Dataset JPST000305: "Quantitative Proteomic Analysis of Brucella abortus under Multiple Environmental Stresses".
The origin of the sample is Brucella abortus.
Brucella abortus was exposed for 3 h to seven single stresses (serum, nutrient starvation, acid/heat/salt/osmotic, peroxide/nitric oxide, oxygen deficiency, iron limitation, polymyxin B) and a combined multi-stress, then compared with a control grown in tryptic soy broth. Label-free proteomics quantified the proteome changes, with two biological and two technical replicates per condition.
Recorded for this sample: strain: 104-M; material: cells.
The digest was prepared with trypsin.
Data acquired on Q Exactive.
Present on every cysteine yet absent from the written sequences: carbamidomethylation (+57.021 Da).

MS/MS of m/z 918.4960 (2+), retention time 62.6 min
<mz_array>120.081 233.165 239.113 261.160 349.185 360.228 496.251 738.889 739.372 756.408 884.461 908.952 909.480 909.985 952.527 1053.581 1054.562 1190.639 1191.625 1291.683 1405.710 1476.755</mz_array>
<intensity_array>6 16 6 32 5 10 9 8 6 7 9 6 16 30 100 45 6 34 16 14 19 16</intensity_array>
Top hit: LFVANTHTPVLFFSSR
P(correct): 99%
Theoretical neutral mass: 1834.9730 Da
Intensity explained: 93%
Protein: DNA gyrase subunit A (gyrA, Q57D40)
Residues: 576-591
Protein's organism: Brucella abortus
Neutral mass: 1834.977 Da
Annotation:
- y8, 952.527
- y9, 1053.581
- y10, 1190.639
- b2, 261.160
- prec-NH3²⁺, 909.985
- y12, 1405.710
- a2, 233.165
- prec-H2O²⁺, 909.480
- y13, 1476.755
- y11, 1291.683
- b3, 360.228
- y4, 496.251
- b8, 884.461
- y13²⁺, 738.889
- y6, 756.408
- Imm-F, 120.081
- internal-TH, 239.113
- y6-NH3, 739.372
- y3, 349.185